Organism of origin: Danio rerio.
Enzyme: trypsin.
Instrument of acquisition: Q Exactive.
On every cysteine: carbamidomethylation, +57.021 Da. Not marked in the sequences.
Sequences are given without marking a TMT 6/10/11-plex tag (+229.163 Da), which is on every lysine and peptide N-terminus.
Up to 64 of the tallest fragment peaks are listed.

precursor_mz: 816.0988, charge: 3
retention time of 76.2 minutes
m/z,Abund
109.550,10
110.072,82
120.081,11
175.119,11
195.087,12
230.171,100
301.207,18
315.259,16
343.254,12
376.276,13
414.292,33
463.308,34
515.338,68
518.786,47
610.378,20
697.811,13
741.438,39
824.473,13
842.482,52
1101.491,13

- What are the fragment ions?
  376.276	y1
463.308	y2
610.378	y3
301.207	b1
414.292	b2
515.338	b3
741.438	b5
842.482	b6
518.786	b8++
824.473	b6-H2O
195.087	internal HG
110.072	imm(H)
120.081	imm(F)
230.171	tag ion

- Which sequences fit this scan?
  ALTPETHGICNWNLFSK, probability 99%